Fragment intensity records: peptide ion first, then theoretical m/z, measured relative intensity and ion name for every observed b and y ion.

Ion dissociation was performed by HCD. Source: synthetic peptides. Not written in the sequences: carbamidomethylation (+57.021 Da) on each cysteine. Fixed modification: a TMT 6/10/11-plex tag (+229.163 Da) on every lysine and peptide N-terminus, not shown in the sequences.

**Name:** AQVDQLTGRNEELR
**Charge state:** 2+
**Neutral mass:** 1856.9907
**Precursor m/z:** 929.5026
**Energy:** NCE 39
Mass abundance label
175.119 720 y1
288.203 870 y2
301.207 460 b1
417.246 150 y3
429.266 510 b2
528.334 150 b3
546.288 80 y4
608.326 570 y10++
643.361 1000 b4
660.331 150 y5
721.383 90 b11++
771.420 390 b5
779.403 40 y13++
785.905 230 b12++
816.432 70 y6
842.447 170 b13++
884.504 160 b6
985.552 60 b7
1042.573 110 b8
1215.644 150 y10
1570.802 60 b12

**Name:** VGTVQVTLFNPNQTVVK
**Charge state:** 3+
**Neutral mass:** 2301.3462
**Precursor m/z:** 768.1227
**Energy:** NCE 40
Mass abundance label
329.239 110 b1
376.276 810 y1
386.260 60 b2
475.344 1000 y2
487.308 310 b3
507.811 70 y7++
574.413 420 y3
586.376 480 b4
675.460 440 y4
714.435 750 b5
803.519 180 y5
813.503 350 b6
914.551 390 b7
917.562 80 y6
1014.615 290 y7
1027.635 210 b8
1128.657 60 y8
1174.703 120 b9
1275.726 20 y9
1288.746 150 b10

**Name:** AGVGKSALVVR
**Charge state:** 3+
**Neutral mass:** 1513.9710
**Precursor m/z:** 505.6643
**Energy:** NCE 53
Mass abundance label
175.119 1000 y1
274.187 130 y2
301.207 210 b1
358.229 370 b2
373.256 50 y3
436.292 180 b5++
457.297 230 b3
479.808 420 b6++
486.340 60 y4
501.337 450 y7++
514.319 140 b4
515.326 260 b7++
557.377 80 y5
571.869 30 b8++
644.409 80 y6

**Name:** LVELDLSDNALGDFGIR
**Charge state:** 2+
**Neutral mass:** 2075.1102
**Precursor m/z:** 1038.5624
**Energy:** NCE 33
Mass abundance label
175.119 180 y1
288.203 20 y2
343.254 540 b1
345.224 60 y3
442.323 340 b2
492.293 1000 y4
571.365 370 b3
607.320 40 y5
664.341 70 y6
684.449 160 b4
777.425 50 y7
799.476 560 b5
848.462 40 y8
912.560 140 b6
962.505 400 y9
999.592 60 b7
1077.532 50 y10
1114.619 220 b8
1164.564 90 y11
1228.662 40 b9
1277.648 220 y12
1299.699 60 b10
1392.675 80 y13
1412.783 40 b11
1469.805 10 b12
1505.759 70 y14
1584.832 120 b13
1634.802 70 y15
1733.870 70 y16

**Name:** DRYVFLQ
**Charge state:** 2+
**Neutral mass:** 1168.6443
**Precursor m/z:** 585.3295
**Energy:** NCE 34
Mass abundance label
147.076 920 y1
260.160 360 y2
345.197 170 b1
382.219 270 b4++
407.229 30 y3
455.753 1000 b5++
501.298 60 b2
512.295 970 b6++
664.362 20 b3
763.430 70 b4
825.462 70 y6
910.498 190 b5
1023.582 110 b6